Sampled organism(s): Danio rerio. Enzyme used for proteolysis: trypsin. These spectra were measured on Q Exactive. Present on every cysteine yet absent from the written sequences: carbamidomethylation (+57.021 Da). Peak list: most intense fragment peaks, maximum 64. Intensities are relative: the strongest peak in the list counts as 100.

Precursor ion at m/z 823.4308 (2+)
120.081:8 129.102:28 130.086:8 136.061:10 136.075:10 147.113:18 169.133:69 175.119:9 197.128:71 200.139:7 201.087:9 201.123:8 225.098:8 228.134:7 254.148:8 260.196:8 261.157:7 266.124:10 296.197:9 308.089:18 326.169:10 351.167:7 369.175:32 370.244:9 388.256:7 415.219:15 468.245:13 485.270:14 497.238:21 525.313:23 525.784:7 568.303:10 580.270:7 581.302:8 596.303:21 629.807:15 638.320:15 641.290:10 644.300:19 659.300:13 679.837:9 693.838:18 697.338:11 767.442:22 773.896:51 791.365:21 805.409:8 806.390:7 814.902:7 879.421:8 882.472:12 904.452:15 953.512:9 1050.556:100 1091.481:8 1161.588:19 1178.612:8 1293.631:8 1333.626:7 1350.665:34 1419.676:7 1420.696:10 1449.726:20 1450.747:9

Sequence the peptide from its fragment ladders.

Neutral mass 1644.847 Da (precursor m/z 823.4308, 2+).

Start at 19.018 (water plus a proton) and follow the y series from the C-terminus:
y1 147.113: +128.095 = K
y2 260.196: +113.083 = L/I
y3 388.256: +128.060 = Q
y4 525.313: +137.057 = H
y6 767.442: +242.129 = tentatively E + L/I, or K + N, order unknown
y7 882.472: +115.030 = D
y8 953.512: +71.040 = A
y9 1050.556: +97.044 = P
y10 1178.612: +128.056 = Q
y11 1293.631: +115.019 = D
y12 1350.665: +57.034 = G
y13 1449.726: +99.061 = V
From the end of the y ladder to the whole peptide (MH+): 196.13 = tentatively P + V, order unknown

From a start of one proton (1.007), the b ions read from the N-terminal end:
b2 197.128: +196.121 = tentatively P + V, order unknown
b3 296.197: +99.069 = V
b5 468.245: +172.048 = tentatively D + G, order unknown
b6 596.303: +128.058 = Q
b? 879.421: +283.118 = tentatively P + W, order unknown

Putting the steps together: {196.121}VGDQPAD{242.129}HQLK. This is not a full sequence. Each L may be isoleucine.

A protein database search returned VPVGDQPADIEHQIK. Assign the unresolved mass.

196.121 = VP (calculated 196.121)
242.129 = IE (calculated 242.127)
The peptide's calculated mass is 1644.847 Da.

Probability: 99%
Labelled peaks:
m/z 1050.556: y9
m/z 197.128: b2
m/z 169.133: a2
m/z 773.896: y14 2+
m/z 1350.665: y12
m/z 369.175: internal PVGD
m/z 129.102: y1-H2O
m/z 525.313: y4
m/z 767.442: y6
m/z 497.238: internal PVGDQ
m/z 596.303: b6
m/z 1449.726: y13
m/z 1161.588: y10-NH3
m/z 147.113: y1
m/z 693.838: b13 2+
m/z 629.807: b12 2+
m/z 638.320: y11-H2O 2+
m/z 468.245: b5
m/z 882.472: y7
m/z 266.124: internal HQ
m/z 296.197: b3
m/z 370.244: y3-H2O
m/z 953.512: y8
m/z 260.196: y2
m/z 879.421: b9
m/z 1293.631: y11
m/z 254.148: internal PVG
m/z 581.302: y10-NH3 2+
m/z 130.086: y1-NH3
m/z 1178.612: y10
m/z 1333.626: y12-NH3
m/z 525.784: y9 2+
m/z 388.256: y3